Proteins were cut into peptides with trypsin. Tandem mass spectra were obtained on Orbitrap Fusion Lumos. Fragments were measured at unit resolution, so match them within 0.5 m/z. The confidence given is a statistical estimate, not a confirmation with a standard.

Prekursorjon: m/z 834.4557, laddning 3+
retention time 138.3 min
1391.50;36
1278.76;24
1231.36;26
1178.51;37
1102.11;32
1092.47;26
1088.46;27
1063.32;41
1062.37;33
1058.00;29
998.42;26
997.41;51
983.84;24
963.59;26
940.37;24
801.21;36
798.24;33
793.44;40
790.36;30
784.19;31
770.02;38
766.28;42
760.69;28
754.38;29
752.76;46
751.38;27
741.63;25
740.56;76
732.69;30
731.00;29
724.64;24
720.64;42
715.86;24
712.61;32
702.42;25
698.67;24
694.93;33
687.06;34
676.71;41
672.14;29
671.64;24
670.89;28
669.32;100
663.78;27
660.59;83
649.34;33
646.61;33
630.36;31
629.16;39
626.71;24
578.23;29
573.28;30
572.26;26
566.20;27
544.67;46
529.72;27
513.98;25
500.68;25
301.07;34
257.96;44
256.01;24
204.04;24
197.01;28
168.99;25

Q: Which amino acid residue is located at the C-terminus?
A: K, lysine.

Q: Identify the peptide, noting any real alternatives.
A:
  AGEIDYSKVVTLDLGTVAPSLAGPK [confident]

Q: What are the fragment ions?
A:
- 257.96: b3
- 301.07: y3
- 572.26: y6
- 649.34: b6
- 669.32: y7
- 720.64: y15++
- 740.56: y8
- 741.63: y8 13C
- 752.76: b14++
- 770.02: y16++
- 940.37: y10
- 963.59: b9
- 997.41: y11
- 998.42: y11 13C
- 1062.37: b10
- 1178.51: b24++
- 1391.50: b13